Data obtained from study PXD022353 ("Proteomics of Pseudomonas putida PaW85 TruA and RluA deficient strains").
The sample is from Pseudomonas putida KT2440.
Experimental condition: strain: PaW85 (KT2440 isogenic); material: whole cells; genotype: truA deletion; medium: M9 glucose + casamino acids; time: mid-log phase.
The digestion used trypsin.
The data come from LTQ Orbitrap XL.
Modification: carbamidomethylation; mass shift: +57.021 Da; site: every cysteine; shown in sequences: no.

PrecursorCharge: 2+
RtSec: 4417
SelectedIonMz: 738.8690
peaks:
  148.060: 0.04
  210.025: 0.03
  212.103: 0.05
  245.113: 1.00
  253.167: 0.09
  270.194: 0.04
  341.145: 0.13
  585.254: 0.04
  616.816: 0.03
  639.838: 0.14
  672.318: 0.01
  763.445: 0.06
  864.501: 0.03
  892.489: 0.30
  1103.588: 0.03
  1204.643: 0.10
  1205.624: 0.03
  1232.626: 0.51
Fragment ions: 148.060 = y1, 245.113 = y2, 585.254 = y5, 270.194 = b2, 763.445 = b7, 892.489 = b8, 1103.588 = b10, 1232.626 = b11, 616.816 = b11^2, 253.167 = b2-NH3, 212.103 = internal-PN, 341.145 = internal-EPN
Interpretation: LRPAPVEEPNEPE, 99%
Modified residues: none | Share of listed intensity explained: 87% | Bond coverage: 6 of 12 | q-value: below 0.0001 | Taxon: Pseudomonas putida | Observed mass: 1475.723 Da | Residues the ladder does not order: L1-R2, P3-E7, P9-N10